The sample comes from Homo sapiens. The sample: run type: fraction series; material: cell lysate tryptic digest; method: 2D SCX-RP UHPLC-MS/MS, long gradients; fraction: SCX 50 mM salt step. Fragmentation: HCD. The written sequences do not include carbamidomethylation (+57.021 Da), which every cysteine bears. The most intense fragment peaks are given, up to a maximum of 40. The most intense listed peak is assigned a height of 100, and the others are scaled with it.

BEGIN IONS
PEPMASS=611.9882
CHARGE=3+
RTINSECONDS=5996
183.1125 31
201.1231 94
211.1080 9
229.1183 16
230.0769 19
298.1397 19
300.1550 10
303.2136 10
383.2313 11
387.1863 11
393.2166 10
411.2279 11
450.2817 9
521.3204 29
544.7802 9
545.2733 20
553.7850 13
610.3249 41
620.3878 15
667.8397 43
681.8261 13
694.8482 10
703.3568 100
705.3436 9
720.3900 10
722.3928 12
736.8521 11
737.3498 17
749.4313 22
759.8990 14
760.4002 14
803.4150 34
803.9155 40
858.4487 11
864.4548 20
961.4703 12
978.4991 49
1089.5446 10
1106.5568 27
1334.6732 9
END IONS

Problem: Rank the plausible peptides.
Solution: EVSLADLQNDEVAFRK
Reliability: 0.99

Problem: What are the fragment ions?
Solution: 303.2136 y2; 450.2817 y3; 521.3204 y4; 620.3878 y5; 749.4313 y6; 864.4548 y7; 978.4991 y8; 1106.5568 y9; 553.7850 y9^2; 610.3249 y10^2; 1334.6732 y11; 667.8397 y11^2; 703.3568 y12^2; 759.8990 y13^2; 803.4150 y14^2; 229.1183 b2; 961.4703 y8-17; 544.7802 y9-18^2; 545.2733 y9-17^2; 694.8482 y12-17^2; 211.1080 b2-18; 298.1397 b3-18; 411.2279 b4-18; 201.1231 a2; 230.0769 int ND; 300.1550 int LAD; 387.1863 int SLAD; 760.4002 y13^2 M+1; 803.9155 y14^2 M+1